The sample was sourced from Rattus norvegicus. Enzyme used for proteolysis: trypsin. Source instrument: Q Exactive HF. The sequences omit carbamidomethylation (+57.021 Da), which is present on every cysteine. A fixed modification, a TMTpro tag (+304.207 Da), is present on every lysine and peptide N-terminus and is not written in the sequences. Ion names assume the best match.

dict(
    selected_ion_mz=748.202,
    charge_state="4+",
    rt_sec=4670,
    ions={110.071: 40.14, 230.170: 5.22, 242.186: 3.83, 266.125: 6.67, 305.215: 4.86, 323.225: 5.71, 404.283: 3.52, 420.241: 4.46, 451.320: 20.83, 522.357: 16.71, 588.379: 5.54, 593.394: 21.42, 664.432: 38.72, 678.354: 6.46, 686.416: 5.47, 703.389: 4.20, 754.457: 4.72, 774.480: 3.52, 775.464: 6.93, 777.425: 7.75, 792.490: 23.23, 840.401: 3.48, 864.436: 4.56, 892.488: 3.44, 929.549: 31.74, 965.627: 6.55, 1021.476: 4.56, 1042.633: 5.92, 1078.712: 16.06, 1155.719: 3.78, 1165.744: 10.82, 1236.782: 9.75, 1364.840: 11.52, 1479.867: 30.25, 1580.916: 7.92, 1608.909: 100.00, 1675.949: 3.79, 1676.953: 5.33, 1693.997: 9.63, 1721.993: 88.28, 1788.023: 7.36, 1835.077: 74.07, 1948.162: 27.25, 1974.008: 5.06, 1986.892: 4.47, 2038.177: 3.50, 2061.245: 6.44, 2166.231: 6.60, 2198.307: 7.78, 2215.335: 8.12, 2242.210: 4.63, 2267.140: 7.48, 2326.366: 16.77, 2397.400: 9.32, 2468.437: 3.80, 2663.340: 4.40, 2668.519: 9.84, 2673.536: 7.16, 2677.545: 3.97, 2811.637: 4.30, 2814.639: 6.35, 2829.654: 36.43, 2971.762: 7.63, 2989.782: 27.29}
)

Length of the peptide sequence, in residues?
Residue count: 19.

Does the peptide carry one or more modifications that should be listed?
The answer is no.

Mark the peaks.
* 451.320 = y1
* 522.357 = y2
* 593.394 = y3
* 664.432 = y4
* 792.490 = y5
* 929.549 = y6
* 1042.633 = y7
* 1155.719 = y8
* 420.241 = b1
* 965.627 = b3
* 1078.712 = b4
* 1165.744 = b5
* 1236.782 = b6
* 1364.840 = b7
* 1479.867 = b8
* 1608.909 = b9
* 1721.993 = b10
* 1835.077 = b11
* 1948.162 = b12
* 2061.245 = b13
* 2198.307 = b14
* 2326.366 = b15
* 2397.400 = b16
* 2468.437 = b17
* 775.464 = y5-17
* 1580.916 = a9
* 1693.997 = a10
* 2989.782 = parent
* 266.125 = internal-HQ
* 110.071 = Imm-H
* 305.215 = intact tag

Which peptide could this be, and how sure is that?
DKLLSAQDEILLLHQAAAK - high, 99%

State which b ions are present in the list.
b1, b3, b4, b5, b6, b7, b8, b9, b10, b11, b12, b13, b14, b15, b16 and b17.

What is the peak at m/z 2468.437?
m/z: 2468.437 | Ion: b17 | Description: the first 17 residues (DKLLSAQDEILLLHQAA), charge 1+

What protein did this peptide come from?
Sarcolemmal membrane-associated protein (Slmap, P0C219), residues 603 to 621.